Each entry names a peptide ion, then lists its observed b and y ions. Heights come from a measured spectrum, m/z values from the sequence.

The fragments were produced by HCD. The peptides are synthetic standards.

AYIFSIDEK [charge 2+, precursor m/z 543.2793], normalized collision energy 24
-----
147.113 | 1% y(1)
235.108 | 65% b(2)
276.155 | 6% y(2)
348.192 | 22% b(3)
391.182 | 6% y(3)
426.229 | 17% y(7)^2+
495.260 | 2% b(4)
504.266 | 5% y(4)
507.761 | 3% y(8)^2+
582.292 | 1% b(5)
591.298 | 34% y(5)
738.367 | 100% y(6)
810.403 | 1% b(7)
851.451 | 91% y(7)
1014.514 | 3% y(8)
-----

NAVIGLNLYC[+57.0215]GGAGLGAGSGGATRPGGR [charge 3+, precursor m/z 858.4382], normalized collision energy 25
-----
175.119 | 8% y(1)
186.087 | 24% b(2)
285.156 | 83% b(3)
398.240 | 15% b(4)
455.261 | 8% b(5)
550.781 | 3% y(13)^2+
568.345 | 3% b(6)
635.834 | 4% y(15)^2+
682.388 | 3% b(7)
699.863 | 3% y(17)^2+
728.374 | 11% y(18)^2+
795.472 | 4% b(8)
808.390 | 19% y(19)^2+
889.921 | 39% y(20)^2+
946.463 | 18% y(21)^2+
1003.485 | 56% y(22)^2+
1060.027 | 20% y(23)^2+
1088.537 | 100% y(24)^2+
1145.079 | 89% y(25)^2+
1194.614 | 15% y(26)^2+
-----

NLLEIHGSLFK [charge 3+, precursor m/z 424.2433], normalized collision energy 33
-----
147.113 | 98% y(1)
228.134 | 31% b(2)
294.181 | 64% y(2)
341.218 | 8% b(3)
344.692 | 100% y(6)^2+
401.235 | 47% y(7)^2+
407.265 | 11% y(3)
465.756 | 27% y(8)^2+
494.297 | 15% y(4)
522.298 | 22% y(9)^2+
551.319 | 93% y(5)
688.378 | 75% y(6)
801.462 | 29% y(7)
930.504 | 7% y(8)
-----

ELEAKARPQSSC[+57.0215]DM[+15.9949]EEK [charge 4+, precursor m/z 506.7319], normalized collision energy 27
-----
147.113 | 49% y(1)
243.134 | 15% b(2)
276.155 | 18% y(2)
276.620 | 15% y(4)^2+
334.134 | 22% y(5)^2+
405.198 | 53% y(3)
485.206 | 56% y(12)^3+
552.233 | 82% y(4)
555.799 | 21% b(10)^2+
599.315 | 69% b(11)^2+
667.260 | 100% y(5)
679.330 | 21% b(12)^2+
736.844 | 45% b(13)^2+
827.291 | 49% y(6)
-----

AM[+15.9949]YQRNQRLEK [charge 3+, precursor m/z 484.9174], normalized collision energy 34
-----
147.113 | 9% y(1)
219.080 | 9% b(2)
276.155 | 3% y(2)
472.275 | 6% y(7)^2+
536.305 | 19% y(8)^2+
617.836 | 100% y(9)^2+
653.820 | 7% b(10)^2+
691.354 | 19% y(10)^2+
787.442 | 3% y(6)
-----

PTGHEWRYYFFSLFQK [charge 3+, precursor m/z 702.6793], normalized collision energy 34
-----
147.113 | 100% y(1)
199.108 | 30% b(2)
275.171 | 41% y(2)
393.188 | 14% b(4)
422.240 | 46% y(3)
432.709 | 15% b(7)^2+
522.231 | 15% b(5)
535.324 | 9% y(4)
595.773 | 36% b(9)^2+
622.356 | 29% y(5)
669.307 | 65% b(10)^2+
708.310 | 10% b(6)
742.841 | 45% b(11)^2+
769.424 | 24% y(6)
786.357 | 85% b(12)^2+
792.904 | 20% y(11)^2+
842.899 | 19% b(13)^2+
954.465 | 37% y(14)^2+
1004.989 | 24% y(15)^2+
1079.556 | 14% y(8)
-----

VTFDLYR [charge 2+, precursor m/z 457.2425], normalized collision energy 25
-----
175.119 | 3% y(1)
201.123 | 43% b(2)
283.650 | 1% y(4)^2+
338.182 | 6% y(2)
357.184 | 9% y(5)^2+
407.708 | 5% y(6)^2+
451.266 | 19% y(3)
463.219 | 1% b(4)
566.293 | 30% y(4)
576.303 | 1% b(5)
713.362 | 100% y(5)
814.409 | 39% y(6)
-----

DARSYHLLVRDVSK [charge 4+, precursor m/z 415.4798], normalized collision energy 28
-----
147.113 | 27% y(1)
187.071 | 3% b(2)
234.145 | 14% y(2)
302.674 | 1% y(5)^2+
310.531 | 2% y(8)^3+
333.213 | 13% y(3)
352.208 | 8% y(6)^2+
356.217 | 31% y(9)^3+
365.667 | 94% b(6)^2+
404.560 | 9% b(10)^3+
408.751 | 79% y(7)^2+
410.572 | 10% y(10)^3+
422.209 | 29% b(7)^2+
430.204 | 12% b(4)
439.582 | 3% y(11)^3+
442.902 | 52% b(11)^3+
448.240 | 4% y(4)
465.293 | 100% y(8)^2+
475.925 | 21% b(12)^3+
478.751 | 10% b(8)^2+
491.616 | 6% y(12)^3+
504.935 | 39% b(13)^3+
515.295 | 6% y(13)^3+
528.285 | 3% b(9)^2+
533.822 | 21% y(9)^2+
593.268 | 51% b(5)
604.341 | 3% y(5)
606.336 | 2% b(10)^2+
663.849 | 9% b(11)^2+
703.410 | 9% y(6)
713.383 | 7% b(12)^2+
730.327 | 23% b(6)
816.494 | 7% y(7)
929.578 | 2% y(8)
-----

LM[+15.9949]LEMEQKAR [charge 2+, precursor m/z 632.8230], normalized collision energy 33
-----
175.119 | 19% y(1)
246.156 | 10% y(2)
261.127 | 57% b(2)
374.211 | 10% b(3)
374.251 | 4% y(3)
381.700 | 3% y(6)^2+
446.221 | 2% y(7)^2+
502.310 | 18% y(4)
502.763 | 22% y(8)^2+
503.253 | 13% b(4)
576.281 | 31% y(9)^2+
631.352 | 24% y(5)
762.393 | 50% y(6)
891.435 | 52% y(7)
1004.519 | 100% y(8)
1151.555 | 2% y(9)
-----

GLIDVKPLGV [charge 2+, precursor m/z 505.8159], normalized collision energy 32
-----
118.086 | 11% y(1)
171.113 | 31% b(2)
175.108 | 16% y(2)
284.197 | 7% b(3)
288.192 | 4% y(3)
385.245 | 100% y(4)
399.224 | 8% b(4)
420.763 | 6% y(8)^2+
498.292 | 3% b(5)
513.340 | 40% y(5)
612.408 | 49% y(6)
723.440 | 7% b(7)
727.435 | 93% y(7)
836.524 | 3% b(8)
840.519 | 30% y(8)
893.545 | 3% b(9)
-----

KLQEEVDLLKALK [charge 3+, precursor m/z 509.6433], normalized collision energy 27
-----
147.113 | 36% y(1)
230.168 | 5% y(4)^2+
242.186 | 18% b(2)
260.197 | 9% y(2)
286.710 | 17% y(5)^2+
314.669 | 8% b(5)^2+
331.234 | 27% y(3)
343.252 | 69% y(6)^2+
364.203 | 3% b(6)^2+
370.245 | 11% b(3)
400.766 | 32% y(7)^2+
421.716 | 9% b(7)^2+
450.300 | 30% y(8)^2+
459.329 | 58% y(4)
478.258 | 5% b(8)^2+
499.287 | 18% b(4)
514.821 | 9% y(9)^2+
572.413 | 69% y(5)
579.342 | 18% y(10)^2+
598.848 | 3% b(10)^2+
628.330 | 82% b(5)
634.366 | 75% b(11)^2+
643.372 | 50% y(11)^2+
685.497 | 35% y(6)
690.909 | 29% b(12)^2+
699.914 | 100% y(12)^2+
727.398 | 24% b(6)
800.524 | 64% y(7)
842.425 | 93% b(7)
899.592 | 14% y(8)
955.509 | 34% b(8)
1028.635 | 5% y(9)
1068.594 | 20% b(9)
1157.678 | 10% y(10)
-----

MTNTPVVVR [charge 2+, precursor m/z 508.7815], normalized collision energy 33
-----
175.119 | 22% y(1)
233.095 | 20% b(2)
274.187 | 4% y(2)
285.192 | 9% y(5)^2+
335.716 | 2% y(6)^2+
347.138 | 4% b(3)
373.256 | 7% y(3)
448.186 | 4% b(4)
472.324 | 6% y(4)
569.377 | 100% y(5)
670.425 | 25% y(6)
784.468 | 63% y(7)
885.515 | 26% y(8)
-----

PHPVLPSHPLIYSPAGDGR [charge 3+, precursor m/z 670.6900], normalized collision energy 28
-----
175.119 | 1% y(1)
232.140 | 6% y(2)
235.119 | 65% b(2)
404.189 | 1% y(4)
431.240 | 1% b(4)
433.238 | 2% b(8)^2+
481.764 | 1% b(9)^2+
538.306 | 1% b(10)^2+
544.324 | 1% b(5)
572.279 | 5% y(6)
573.301 | 8% y(11)^2+
594.848 | 2% b(11)^2+
641.831 | 1% y(12)^2+
659.311 | 5% y(7)
728.409 | 1% b(7)
733.873 | 18% y(14)^2+
790.415 | 9% y(15)^2+
822.374 | 9% y(8)
839.949 | 3% y(16)^2+
865.468 | 4% b(8)
888.476 | 100% y(17)^2+
889.965 | 1% b(17)^2+
935.458 | 5% y(9)
1048.542 | 2% y(10)
1145.595 | 12% y(11)
1466.739 | 3% y(14)
-----

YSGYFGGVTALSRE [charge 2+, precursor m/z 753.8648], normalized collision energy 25
-----
148.060 | 1% y(1)
251.103 | 30% b(2)
304.162 | 8% y(2)
308.124 | 42% b(3)
391.194 | 33% y(3)
471.187 | 31% b(4)
504.278 | 21% y(4)
518.775 | 11% y(10)^2+
575.315 | 23% y(5)
600.306 | 3% y(11)^2+
618.256 | 17% b(5)
628.817 | 8% y(12)^2+
672.333 | 8% y(13)^2+
675.277 | 5% b(6)
676.362 | 59% y(6)
680.338 | 7% b(13)^2+
732.299 | 3% b(7)
775.431 | 12% y(7)
831.367 | 8% b(8)
832.452 | 26% y(8)
889.474 | 100% y(9)
932.415 | 2% b(9)
1003.452 | 2% b(10)
1036.542 | 78% y(10)
1116.536 | 3% b(11)
1199.605 | 7% y(11)
1203.568 | 1% b(12)
1256.627 | 18% y(12)
1343.659 | 6% y(13)
-----